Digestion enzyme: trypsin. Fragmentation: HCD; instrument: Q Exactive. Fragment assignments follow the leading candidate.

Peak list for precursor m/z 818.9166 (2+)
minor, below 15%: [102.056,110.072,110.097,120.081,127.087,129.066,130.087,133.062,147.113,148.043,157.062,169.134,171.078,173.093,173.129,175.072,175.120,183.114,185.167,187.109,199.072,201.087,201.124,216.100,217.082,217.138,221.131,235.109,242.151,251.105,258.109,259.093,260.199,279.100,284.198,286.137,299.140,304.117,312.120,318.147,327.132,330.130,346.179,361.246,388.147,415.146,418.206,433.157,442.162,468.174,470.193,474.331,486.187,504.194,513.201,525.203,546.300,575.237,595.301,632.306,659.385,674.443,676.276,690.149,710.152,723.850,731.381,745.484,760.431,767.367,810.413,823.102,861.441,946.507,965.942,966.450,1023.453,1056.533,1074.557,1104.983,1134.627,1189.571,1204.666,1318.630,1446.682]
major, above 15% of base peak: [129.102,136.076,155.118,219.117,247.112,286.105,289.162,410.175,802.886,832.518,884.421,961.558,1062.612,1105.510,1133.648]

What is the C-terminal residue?
Lysine, i.e. K.

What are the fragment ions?
1133.648  y11+
129.102  y1-H2O+
1062.612  y10+
832.518  y8+
286.105  b3-H2O+
961.558  y9+
361.246  y3+
102.056  E immonium
330.130  internal EEA
504.194  b5+
1204.666  y12+
474.331  y4+
175.072  b2+
157.062  b2-H2O+
147.113  y1+
745.484  y7+
433.157  b4+
260.199  y2+
674.443  y6+
676.276  b7+
415.146  b4-H2O+
304.117  b3+
486.187  b5-H2O+
312.120  internal EEA-H2O
575.237  b6+
810.413  prec-NH3++
130.087  y1-NH3+

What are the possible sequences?
SSEEAATESASLLTLK (99%)
Probably co-isolated: M[+15.9949]VYDYYASGAEDQWTLKENR (3+, m/z 819.03): y1+ 175.120, b2+ 247.112, y2+ 289.162, b3+ 410.175, y3+ 418.206, b4+ 525.203, y4+ 546.300, y5+ 659.385, y6+ 760.431